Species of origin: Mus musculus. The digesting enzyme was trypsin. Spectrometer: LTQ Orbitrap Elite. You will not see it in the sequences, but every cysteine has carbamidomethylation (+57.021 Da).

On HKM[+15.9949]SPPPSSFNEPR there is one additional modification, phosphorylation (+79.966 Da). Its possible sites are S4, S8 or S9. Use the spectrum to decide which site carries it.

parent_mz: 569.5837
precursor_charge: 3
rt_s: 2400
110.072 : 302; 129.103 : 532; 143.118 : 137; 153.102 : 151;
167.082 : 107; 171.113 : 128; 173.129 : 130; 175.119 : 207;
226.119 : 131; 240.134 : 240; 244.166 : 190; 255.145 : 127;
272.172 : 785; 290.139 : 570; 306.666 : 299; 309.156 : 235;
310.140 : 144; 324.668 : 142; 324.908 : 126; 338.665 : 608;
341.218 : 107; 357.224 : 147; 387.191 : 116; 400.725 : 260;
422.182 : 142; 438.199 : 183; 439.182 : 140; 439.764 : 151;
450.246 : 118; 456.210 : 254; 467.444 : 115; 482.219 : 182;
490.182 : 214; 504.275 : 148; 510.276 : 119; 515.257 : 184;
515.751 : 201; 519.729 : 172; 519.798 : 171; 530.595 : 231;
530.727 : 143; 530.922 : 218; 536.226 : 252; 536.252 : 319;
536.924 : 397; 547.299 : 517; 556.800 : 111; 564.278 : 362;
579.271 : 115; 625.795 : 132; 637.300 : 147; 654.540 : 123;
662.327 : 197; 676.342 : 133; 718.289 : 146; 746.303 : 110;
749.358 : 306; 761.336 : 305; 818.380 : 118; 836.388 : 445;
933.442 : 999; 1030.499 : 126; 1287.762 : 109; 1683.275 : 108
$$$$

It is on S4, making the peptide HKM[+15.9949]S[+79.9663]PPPSSFNEPR. ion(s): y10++ at 564.278, y7 at 836.388 and y8 at 933.442 | fits: S4 | does not fit: S8. The signal assigned to y10++ at 564.278, y7 at 836.388 and y8 at 933.442 is compatible with S4 and not with S9.

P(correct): 98%
Identified fragments: 175.119 y1 +R, 272.172 y2 +P, 515.257 y4 +NE, 662.327 y5 +F, 749.358 y6 +S, 836.388 y7 +S, 933.442 y8 +P, 1030.499 y9 +P, 515.751 y9++, 564.278 y10++ +P, 718.289 b12++, 255.145 y2-NH3, 818.380 y7-H2O, 482.219 b4-H3PO4, 579.271 b5-H3PO4, 290.139 b5-H3PO4++, 338.665 b6-H3PO4++, 387.191 b7-H3PO4++, 536.924 parent-H3PO4+++, 110.072 imm H